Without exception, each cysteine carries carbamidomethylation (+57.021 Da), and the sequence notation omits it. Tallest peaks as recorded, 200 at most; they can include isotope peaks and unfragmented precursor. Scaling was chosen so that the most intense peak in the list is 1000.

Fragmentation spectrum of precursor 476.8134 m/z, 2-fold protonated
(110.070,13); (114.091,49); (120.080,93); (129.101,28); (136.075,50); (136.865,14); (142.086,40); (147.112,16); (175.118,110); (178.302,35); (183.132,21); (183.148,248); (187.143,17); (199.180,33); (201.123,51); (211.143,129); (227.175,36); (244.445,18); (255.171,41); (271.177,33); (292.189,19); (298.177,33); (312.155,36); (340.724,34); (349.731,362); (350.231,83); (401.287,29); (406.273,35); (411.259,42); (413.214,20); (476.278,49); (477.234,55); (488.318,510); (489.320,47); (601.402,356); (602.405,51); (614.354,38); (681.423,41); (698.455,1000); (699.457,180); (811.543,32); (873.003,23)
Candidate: (+42.01)-VLPLSLLR
Certainty: 0.99
Alternatives: nothing close
Calculated mass: 951.6117 Da
Precursor mass error: +0.6 ppm
Backbone bonds with an ion: 6 of 7
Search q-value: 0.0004
Fragment annotation:
- y6, 698.455
- y4, 488.318
- y6++, 349.731
- y5, 601.402
- int(LP-CO), 183.148
- y6 isotope, 699.457
- int(LP), 211.143
- y1, 175.118
- y6++ isotope, 350.231
- y5 isotope, 602.405
- int(LS), 201.123
- a1, 114.091
- y4 isotope, 489.320
- int(LPLS), 411.259
- y6-NH3, 681.423
- b2, 255.171
- b1, 142.086
- a2, 227.175
- y7++, 406.273
- y6-H2O++, 340.724
- int(PLS), 298.177
- y2-NH3, 271.177
- y7, 811.543
- y3, 401.287

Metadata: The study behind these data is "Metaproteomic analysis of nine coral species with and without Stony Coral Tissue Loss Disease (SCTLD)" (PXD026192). Metaproteomic survey of the coral holobiont in nine reef-building coral species sampled as apparently healthy colonies or colonies with Stony Coral Tissue Loss Disease (SCTLD), to find molecular traits of disease progression shared across species. The runs here cover six species. The sample: organism: Dichocoenia stokesii; material: coral nubbin (tissue with skeleton). The proteins had been digested by trypsin. Instrument of acquisition: Orbitrap Fusion Lumos.